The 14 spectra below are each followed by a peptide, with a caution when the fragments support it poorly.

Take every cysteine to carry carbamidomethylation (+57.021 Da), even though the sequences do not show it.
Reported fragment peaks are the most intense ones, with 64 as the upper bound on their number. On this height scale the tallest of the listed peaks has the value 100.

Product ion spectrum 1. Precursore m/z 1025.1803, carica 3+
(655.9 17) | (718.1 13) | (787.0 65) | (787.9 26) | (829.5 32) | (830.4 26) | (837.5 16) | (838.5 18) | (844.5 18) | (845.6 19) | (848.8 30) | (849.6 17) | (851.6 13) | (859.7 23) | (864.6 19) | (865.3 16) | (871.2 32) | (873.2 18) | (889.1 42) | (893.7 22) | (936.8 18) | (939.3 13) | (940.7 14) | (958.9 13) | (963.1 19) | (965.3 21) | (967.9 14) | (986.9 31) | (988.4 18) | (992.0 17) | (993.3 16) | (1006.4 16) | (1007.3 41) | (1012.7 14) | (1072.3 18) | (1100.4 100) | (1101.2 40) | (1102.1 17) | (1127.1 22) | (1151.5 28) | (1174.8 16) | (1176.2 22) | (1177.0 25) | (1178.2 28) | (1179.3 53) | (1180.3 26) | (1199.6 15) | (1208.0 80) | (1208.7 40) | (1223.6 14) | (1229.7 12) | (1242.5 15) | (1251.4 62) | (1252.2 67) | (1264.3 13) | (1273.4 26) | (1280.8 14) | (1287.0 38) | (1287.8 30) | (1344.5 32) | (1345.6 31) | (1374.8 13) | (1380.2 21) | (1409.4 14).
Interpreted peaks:
ion	m/z
y22++	1100.4
y24++ +GT	1179.3
y25++ +G	1208.0
y26++ +S	1251.4
y27++ +A	1287.0
y28++ +D	1344.5
y31+++ +AGA	963.1
y32+++ +A	986.9
b28++	1176.2
b12 or y16++	873.2
Matches:
- GGAAGADASGGTPSGAAAATPPRPPLPPNLESMK at M+2 (prob. 85%)

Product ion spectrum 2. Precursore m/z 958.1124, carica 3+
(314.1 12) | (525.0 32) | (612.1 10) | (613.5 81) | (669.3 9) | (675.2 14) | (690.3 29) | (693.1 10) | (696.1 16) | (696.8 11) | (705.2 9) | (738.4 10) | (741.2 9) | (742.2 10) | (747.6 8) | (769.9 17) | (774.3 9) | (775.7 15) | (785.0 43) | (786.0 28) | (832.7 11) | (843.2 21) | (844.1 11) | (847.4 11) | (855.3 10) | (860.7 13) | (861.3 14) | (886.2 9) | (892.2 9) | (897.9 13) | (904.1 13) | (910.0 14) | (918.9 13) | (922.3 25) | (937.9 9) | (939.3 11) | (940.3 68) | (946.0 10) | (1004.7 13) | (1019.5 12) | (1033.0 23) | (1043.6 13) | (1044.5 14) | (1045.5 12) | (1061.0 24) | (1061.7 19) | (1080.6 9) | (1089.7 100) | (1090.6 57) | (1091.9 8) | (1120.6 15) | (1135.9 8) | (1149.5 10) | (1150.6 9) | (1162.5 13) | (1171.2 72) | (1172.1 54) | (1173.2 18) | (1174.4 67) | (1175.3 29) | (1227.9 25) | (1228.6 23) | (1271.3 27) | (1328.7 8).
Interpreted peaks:
ion	m/z
y23++	918.9
y26++ +GGN	1033.0
y27++ +G	1061.0
y28++ +G	1089.7
y29++ +Y	1171.2
y30++ +L	1227.9
y31++ +S	1271.3
y10-NH3	1019.5
y19++ or b21++	775.7
y21++ or b23++	832.7
Matches:
- SGAGGSLYGGGGNDGGGGGGGGGGGGGGPLHSTVLR at M+2 (prob. 85%)
- SGAGGSLYGGGGN[+0.9840]DGGGGGGGGGGGGGGPLHSTVLR at M+1 (prob. 5%)
Deamidation and a 13C precursor both add about 1 Da.

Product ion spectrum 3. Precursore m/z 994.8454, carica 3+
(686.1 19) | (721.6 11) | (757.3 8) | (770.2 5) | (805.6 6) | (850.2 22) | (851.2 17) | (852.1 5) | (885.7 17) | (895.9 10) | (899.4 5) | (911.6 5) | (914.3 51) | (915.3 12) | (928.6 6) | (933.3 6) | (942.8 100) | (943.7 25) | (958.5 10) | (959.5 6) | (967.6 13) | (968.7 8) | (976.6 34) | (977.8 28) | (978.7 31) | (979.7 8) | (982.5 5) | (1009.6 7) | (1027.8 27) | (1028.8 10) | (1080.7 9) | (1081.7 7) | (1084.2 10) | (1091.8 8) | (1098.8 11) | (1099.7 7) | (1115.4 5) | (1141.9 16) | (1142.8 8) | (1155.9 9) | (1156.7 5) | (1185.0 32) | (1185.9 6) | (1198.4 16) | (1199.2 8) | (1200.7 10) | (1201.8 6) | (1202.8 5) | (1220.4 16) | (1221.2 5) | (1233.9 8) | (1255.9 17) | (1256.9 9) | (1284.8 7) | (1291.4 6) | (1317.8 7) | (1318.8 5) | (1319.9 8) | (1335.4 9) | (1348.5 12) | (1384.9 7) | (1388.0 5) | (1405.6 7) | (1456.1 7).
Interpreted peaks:
ion	m/z
y14++	686.1
y15++ +A	721.6
y16++ +A	757.3
y19++ +GEA	885.7
y20++ +G	914.3
y21++ +G	942.8
y24++ +LVA	1084.2
y25++ +D	1141.9
y26++ +L	1198.4
b9	928.6
b11 +VA	1098.8
b10-H2O	1009.6
b11-H2O	1080.7
y23++ or b10	1027.8
b11-H2O 13C	1081.7
b11 13C	1099.7
Matches:
- TIVTTALDLVAGGGEAAAPAAAGPGSSEKENR at M+1 (prob. 60%)
- TIVTTALDLVAGGGEAAAPAAAGPGSSEKEN[+0.9840]R (prob. 25%)
Deamidation and a 13C precursor both add about 1 Da.

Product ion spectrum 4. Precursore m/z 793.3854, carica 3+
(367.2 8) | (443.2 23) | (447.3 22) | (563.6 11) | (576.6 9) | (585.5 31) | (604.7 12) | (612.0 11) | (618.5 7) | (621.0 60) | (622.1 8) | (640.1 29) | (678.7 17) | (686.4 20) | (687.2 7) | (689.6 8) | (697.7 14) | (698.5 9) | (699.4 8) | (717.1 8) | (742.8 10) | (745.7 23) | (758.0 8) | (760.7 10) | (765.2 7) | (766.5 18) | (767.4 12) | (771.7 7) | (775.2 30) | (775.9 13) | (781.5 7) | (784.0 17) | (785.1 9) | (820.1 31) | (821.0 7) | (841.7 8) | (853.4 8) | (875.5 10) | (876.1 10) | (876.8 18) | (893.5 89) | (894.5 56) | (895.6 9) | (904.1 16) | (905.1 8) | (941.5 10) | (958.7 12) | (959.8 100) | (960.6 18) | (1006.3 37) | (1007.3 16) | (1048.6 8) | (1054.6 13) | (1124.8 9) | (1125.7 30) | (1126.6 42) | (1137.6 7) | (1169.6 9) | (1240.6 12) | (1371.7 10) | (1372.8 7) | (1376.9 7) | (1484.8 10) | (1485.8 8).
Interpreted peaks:
ion	m/z
y3 +GYK	367.2
y8	893.5
y8++	447.3
y10 +ML	1137.6
y11++ +A	604.7
b8	941.5
b9 +L	1054.6
b10 +D	1169.6
b10++	585.5
b11 +A	1240.6
b11++	621.0
b12 +M	1371.7
b12++	686.4
b13 +L	1484.8
b13++	742.8
b15++ +PG	820.1
b11-H2O++	612.0
y8-H2O or b16-H2O++	875.5
y8 13C	894.5
b12 13C	1372.8
b13 13C	1485.8
Matches:
- NRPLSDEELDAMLPGEKDGYK at M+1 (prob. 90%)

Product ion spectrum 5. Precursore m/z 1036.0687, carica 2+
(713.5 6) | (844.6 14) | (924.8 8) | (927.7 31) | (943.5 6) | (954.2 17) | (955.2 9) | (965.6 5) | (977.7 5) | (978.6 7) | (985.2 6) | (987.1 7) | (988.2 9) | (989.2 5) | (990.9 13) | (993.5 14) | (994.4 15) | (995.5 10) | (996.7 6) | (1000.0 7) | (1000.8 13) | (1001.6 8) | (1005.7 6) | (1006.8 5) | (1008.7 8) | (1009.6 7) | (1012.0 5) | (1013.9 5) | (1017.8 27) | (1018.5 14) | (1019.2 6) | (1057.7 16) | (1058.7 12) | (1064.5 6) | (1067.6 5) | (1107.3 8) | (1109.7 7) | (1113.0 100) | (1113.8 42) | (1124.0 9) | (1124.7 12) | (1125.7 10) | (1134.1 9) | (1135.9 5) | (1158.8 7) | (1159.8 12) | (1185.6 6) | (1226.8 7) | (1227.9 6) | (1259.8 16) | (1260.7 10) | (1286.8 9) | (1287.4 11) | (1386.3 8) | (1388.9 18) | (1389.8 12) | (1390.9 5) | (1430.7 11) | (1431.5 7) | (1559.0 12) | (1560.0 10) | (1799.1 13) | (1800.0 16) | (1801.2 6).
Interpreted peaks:
ion	m/z
y6	713.5
y7 +M	844.6
y9 +GV	1000.8
y10 +G	1057.7
y11 +T	1158.8
y12 +T	1259.8
y13 +E	1388.9
y15 +GI	1559.0
y19++	985.2
b13	1226.8
b18	1799.1
y18-H2O++	927.7
b12-H2O	1109.7
y10 13C	1058.7
b13 13C	1227.9
y12 13C	1260.7
y13 13C	1389.8
y15 13C	1560.0
b18 13C	1800.0
Matches:
- TPLSLGIETTGGVMTNLIPR at M+1 (prob. 99%)

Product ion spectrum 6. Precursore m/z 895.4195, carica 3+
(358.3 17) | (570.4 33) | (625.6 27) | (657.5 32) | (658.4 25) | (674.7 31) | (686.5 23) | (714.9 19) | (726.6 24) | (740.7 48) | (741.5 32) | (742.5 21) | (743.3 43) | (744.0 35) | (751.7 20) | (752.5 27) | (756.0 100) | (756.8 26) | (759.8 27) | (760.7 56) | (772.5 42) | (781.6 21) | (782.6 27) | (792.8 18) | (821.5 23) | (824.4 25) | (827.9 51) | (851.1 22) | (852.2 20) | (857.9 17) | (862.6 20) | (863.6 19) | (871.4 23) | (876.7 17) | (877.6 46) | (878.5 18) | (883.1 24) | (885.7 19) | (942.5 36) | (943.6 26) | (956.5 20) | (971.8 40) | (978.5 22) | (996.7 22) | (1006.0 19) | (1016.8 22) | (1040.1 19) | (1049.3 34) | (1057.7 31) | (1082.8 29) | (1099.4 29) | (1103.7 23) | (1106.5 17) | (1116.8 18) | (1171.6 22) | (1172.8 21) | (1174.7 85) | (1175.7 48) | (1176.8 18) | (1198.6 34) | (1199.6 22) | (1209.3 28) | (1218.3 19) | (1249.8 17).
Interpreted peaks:
ion	m/z
y5	570.4
y6 +S	657.5
y7 +D	772.5
y9 +GL	942.5
y16++	686.5
y17++ +G	714.9
y18++ +G	743.3
y19++ +V	792.8
y20++ +G	821.5
y22++ +GA	885.7
y24++ +GD	971.8
y26++ +GV	1049.3
b16	1099.4
b17 +V	1198.6
b25++	827.9
b26++ +S	871.4
b28++ +GL	956.5
b30++ +DS	1057.7
b26-H2O++	862.6
y9 13C	943.6
b17 13C	1199.6
Matches:
- VGGGGGGGSGVGDGAGVGGGGGGGGSGLDSPLQGR at M+1 (prob. 90%)

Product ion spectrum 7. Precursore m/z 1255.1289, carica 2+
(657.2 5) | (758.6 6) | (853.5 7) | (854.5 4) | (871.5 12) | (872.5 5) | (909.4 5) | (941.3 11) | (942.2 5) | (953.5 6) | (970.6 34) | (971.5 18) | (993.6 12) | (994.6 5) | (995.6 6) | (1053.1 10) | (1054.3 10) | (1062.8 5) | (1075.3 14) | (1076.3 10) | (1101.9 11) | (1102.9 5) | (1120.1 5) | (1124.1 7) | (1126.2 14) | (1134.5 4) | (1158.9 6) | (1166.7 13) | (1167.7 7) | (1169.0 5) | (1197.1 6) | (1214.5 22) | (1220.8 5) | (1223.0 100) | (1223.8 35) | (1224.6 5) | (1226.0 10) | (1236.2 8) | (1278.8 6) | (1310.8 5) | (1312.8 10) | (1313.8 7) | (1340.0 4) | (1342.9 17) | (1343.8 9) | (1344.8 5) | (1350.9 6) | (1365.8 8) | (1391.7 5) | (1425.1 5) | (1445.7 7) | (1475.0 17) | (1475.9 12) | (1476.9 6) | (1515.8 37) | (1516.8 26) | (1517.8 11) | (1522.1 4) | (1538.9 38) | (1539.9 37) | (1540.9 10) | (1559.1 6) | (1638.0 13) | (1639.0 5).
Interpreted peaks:
ion	m/z
y16	1342.9
y18 +PV	1538.9
y19 +V	1638.0
y21++ +KD	941.3
y24++ +AGD	1062.8
b10	871.5
b11 +V	970.6
b13 +PV	1166.7
b25++	1075.3
b10-H2O	853.5
b11-NH3	953.5
b10 13C	872.5
b11 13C	971.5
b13 13C	1167.7
y16 13C	1343.8
y18 13C	1539.9
y19 13C	1639.0
Matches:
- NGAAAAGDKDVPVGPSPAAM[+15.9949]AAAAAAAAK at M+1 (prob. 90%)

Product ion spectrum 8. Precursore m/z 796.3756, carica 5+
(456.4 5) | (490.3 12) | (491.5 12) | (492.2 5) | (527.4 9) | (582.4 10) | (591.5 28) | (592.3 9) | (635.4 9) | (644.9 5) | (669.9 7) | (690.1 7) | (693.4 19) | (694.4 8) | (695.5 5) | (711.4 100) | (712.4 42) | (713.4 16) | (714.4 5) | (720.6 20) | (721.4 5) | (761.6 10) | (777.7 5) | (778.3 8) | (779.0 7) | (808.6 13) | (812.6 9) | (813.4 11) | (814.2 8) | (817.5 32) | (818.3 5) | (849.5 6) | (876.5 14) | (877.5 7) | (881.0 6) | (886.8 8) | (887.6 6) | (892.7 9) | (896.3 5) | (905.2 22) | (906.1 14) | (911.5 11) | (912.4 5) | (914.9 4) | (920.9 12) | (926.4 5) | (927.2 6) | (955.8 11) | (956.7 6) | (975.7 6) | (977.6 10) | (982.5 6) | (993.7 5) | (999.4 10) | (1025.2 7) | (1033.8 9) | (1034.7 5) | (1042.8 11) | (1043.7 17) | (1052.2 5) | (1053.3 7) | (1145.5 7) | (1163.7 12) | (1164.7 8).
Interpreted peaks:
ion	m/z
y4	490.3
y5 +T	591.5
y7 +GL	761.6
y8 +D	876.5
y9 +T	977.6
y16++	905.2
y17++ +T	955.8
y19++ +SS	1042.8
b7	711.4
b8 +P	808.6
b7-H2O	693.4
a5	527.4
y10++ or b11++	582.4
y19-H2O++ or b21++	1033.8
y10 or b11	1163.7
y5 13C	592.3
b7 13C	712.4
y8 13C	877.5
Matches:
- MTPQPGVPPEECGAAVAAESSTGTWTTVWTDGLTSLDR at M+2 (prob. 90%)

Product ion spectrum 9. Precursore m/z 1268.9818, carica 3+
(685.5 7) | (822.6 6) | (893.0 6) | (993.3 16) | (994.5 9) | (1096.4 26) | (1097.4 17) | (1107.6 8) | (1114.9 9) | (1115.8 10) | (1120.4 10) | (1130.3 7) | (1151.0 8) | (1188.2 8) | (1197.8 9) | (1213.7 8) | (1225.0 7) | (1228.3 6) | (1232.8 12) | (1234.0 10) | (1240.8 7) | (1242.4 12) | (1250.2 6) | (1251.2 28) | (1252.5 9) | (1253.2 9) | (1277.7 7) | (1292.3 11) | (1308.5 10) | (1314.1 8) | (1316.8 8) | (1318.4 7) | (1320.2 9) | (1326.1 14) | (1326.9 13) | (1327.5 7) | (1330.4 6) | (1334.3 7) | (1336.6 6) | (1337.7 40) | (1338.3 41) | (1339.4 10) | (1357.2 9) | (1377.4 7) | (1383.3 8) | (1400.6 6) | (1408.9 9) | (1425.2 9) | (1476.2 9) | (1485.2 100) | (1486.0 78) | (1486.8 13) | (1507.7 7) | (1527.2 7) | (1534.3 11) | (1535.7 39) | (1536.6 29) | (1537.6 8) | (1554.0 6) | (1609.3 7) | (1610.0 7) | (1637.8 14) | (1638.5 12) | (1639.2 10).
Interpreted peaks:
ion	m/z
y6	685.5
y7 +H	822.6
y10 +LTA	1107.6
y23++	1308.5
y26++ +PQQ	1485.2
y27++ +T	1535.7
y29++ +GF	1637.8
y30+++ +N	1130.3
Matches:
- LTTTNGFTPQQVYDTLCSQTVELVLTAHPTQALR at M+1 (prob. 50%)
- LTTTNGFTPQQVYDTLCSQ[+0.9840]TVELVLTAHPTQALR (prob. 15%)
- LTTTNGFTPQQ[+0.9840]VYDTLCSQTVELVLTAHPTQALR (prob. 5%)
- LTTTNGFTPQ[+0.9840]QVYDTLCSQTVELVLTAHPTQALR (prob. 5%)

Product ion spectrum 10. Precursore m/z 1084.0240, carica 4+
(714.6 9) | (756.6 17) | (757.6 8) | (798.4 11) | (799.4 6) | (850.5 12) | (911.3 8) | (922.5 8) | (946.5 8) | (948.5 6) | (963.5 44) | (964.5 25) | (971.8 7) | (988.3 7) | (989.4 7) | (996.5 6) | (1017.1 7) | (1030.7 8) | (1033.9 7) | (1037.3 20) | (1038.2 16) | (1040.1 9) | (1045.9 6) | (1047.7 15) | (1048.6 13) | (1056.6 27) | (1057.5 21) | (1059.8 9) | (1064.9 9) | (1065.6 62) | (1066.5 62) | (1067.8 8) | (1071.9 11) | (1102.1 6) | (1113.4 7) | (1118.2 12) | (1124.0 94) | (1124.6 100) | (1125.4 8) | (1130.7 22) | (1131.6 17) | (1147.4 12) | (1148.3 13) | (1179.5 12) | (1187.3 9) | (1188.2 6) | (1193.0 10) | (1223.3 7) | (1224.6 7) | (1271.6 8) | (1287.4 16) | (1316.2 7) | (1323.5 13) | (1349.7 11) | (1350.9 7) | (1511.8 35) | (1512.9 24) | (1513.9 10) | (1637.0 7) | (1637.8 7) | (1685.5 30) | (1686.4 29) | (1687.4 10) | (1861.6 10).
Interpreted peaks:
ion	m/z
y7	798.4
y8 +I	911.3
y10 +SD	1113.4
y19++	1102.1
y20++ +G	1130.7
y21++ +L	1187.3
y23++ +SL	1287.4
y30++	1637.0
y31++ +P	1685.5
y31+++	1124.0
b8	850.5
b9 +L	963.5
b20++	1037.3
b21++ +G	1065.6
b36+++	1271.6
b9-NH3	946.5
b21-H2O++	1056.6
y7 13C	799.4
b9 13C	964.5
Matches:
- HSNALVDILPPEADSSISLLGDNERPDVTYSDIGGYDMQK at M+1 (prob. 90%)

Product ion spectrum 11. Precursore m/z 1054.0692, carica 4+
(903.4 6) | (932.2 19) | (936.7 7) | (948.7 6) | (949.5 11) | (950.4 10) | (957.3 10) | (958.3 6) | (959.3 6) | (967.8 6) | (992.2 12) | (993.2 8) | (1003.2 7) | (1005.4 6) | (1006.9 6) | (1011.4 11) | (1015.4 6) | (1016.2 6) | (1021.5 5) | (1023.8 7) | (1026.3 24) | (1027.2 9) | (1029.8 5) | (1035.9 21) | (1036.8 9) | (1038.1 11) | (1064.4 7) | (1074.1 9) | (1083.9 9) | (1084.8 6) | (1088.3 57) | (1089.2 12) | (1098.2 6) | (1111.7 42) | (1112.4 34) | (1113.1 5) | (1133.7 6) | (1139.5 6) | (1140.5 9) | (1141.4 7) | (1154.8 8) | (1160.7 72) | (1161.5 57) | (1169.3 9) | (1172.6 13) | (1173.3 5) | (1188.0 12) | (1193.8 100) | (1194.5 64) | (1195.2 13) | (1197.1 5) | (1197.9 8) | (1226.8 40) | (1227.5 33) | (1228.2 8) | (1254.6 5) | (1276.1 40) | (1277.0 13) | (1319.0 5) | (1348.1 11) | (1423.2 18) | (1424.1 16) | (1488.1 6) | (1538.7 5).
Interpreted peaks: none made
Matches: none found

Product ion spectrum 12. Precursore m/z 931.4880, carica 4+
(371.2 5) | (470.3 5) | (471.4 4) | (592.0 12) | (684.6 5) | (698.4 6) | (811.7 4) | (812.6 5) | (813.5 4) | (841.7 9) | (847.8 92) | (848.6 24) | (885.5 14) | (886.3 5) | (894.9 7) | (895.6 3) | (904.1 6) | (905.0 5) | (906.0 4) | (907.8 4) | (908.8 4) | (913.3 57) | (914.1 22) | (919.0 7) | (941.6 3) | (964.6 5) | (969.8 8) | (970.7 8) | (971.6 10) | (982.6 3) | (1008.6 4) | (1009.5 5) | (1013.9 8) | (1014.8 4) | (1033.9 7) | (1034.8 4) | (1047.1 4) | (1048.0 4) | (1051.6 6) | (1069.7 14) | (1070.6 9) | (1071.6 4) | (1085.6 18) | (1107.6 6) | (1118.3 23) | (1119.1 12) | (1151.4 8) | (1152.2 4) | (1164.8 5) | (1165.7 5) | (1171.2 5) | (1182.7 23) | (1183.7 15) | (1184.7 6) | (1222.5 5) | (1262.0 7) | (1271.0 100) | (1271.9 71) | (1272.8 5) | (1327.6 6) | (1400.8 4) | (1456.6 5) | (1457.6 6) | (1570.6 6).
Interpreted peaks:
ion	m/z
y3 +VPR	371.2
y6 +DLV	698.4
y7 +L	811.7
y16++	919.0
y17++ +T	969.8
y18++ +Q	1033.9
y21++ +DDF	1222.5
y22++ +P	1271.0
y22+++	847.8
y23+++ +L	885.5
b6	684.6
b7 +Q	812.6
b8 +E	941.6
b9 +Q	1069.7
b10 +L	1182.7
b10++	592.0
b27++	1570.6
y9-NH3	964.6
y22-H2O+++	841.7
b10-NH3	1165.7
b7 13C	813.5
b9 13C	1070.6
b10 13C	1183.7
Matches:
- VIEQTLQEQLPDDFQTAEYLLEHGLLDLVVPR at M+1 (prob. 50%)
- VIEQTLQEQLPDDFQ[+0.9840]TAEYLLEHGLLDLVVPR (prob. 35%)

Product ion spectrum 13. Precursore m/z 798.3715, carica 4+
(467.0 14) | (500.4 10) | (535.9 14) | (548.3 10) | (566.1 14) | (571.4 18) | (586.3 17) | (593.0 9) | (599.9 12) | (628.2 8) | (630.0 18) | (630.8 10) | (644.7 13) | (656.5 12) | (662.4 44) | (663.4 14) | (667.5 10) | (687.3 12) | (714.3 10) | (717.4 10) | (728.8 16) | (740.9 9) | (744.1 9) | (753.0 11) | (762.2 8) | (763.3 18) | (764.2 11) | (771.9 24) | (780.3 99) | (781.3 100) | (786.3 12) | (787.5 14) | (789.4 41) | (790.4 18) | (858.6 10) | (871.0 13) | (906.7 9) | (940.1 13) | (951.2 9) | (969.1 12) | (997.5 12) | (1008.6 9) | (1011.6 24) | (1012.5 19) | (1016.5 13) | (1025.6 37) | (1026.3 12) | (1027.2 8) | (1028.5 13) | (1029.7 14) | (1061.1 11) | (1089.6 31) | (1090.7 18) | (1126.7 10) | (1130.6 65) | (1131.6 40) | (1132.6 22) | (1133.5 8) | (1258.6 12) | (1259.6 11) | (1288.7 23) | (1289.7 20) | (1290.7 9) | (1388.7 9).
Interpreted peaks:
ion	m/z
y6	548.3
y24++	940.1
y27++ +GGG	1025.6
y28++ +A	1061.1
b8	786.3
b11++ +AAA	500.4
b12++ +A	535.9
b13++ +A	571.4
b14++ +G	599.9
b22++	871.0
b23++ +A	906.7
Matches:
- TKDDLAAAAAAAAGGGGSAAAAASDAGSGGN[+0.9840]GGAAASGSR (prob. 40%)

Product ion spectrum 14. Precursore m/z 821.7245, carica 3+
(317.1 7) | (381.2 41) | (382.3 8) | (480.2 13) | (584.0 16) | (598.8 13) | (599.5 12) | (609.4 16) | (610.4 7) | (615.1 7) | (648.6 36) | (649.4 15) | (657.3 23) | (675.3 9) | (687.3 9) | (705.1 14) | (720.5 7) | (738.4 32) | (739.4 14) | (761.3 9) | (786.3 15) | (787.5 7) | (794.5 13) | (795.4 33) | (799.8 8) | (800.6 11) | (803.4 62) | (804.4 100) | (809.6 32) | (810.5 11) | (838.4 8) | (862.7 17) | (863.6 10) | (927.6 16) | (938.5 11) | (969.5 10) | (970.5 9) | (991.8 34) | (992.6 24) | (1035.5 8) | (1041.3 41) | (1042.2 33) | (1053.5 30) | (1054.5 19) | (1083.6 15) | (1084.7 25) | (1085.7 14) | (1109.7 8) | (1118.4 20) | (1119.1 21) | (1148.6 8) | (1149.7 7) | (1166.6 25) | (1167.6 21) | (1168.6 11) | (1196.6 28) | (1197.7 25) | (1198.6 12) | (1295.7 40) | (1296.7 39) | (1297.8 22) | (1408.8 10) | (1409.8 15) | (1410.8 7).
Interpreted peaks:
ion	m/z
y3 +SM[+15.9949]K	381.2
y4 +V	480.2
y5 +E	609.4
y6 +E	738.4
y7 +A	809.6
y8 +E	938.5
y9 +D	1053.5
y10 +L	1166.6
y10++	584.0
y19++	1118.4
b6	675.3
b7 +Y	838.4
b8 +M	969.5
b9 +N	1083.6
b10 +L	1196.6
b10++	598.8
b11 +V	1295.7
b11++	648.6
b12 +L	1408.8
b12++	705.1
b15++ +DEA	862.7
b17++ +EE	991.8
b18++ +V	1041.3
b19++ +S	1084.7
y6-H2O	720.5
y9-H2O	1035.5
y10-H2O	1148.6
y14-H2O++	803.4
y3 13C	382.3
y5 13C	610.4
y6 13C	739.4
y9 13C	1054.5
y10 13C	1167.6
b10 13C	1197.7
b11 13C	1296.7
Matches:
- IIGFDEYMNLVLDEAEEVSM[+15.9949]K at M+2 (prob. 99%)

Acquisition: Species: Chlamydomonas reinhardtii. Protein cleavage by trypsin. Fragment masses are of low resolution, good to about 0.5 m/z.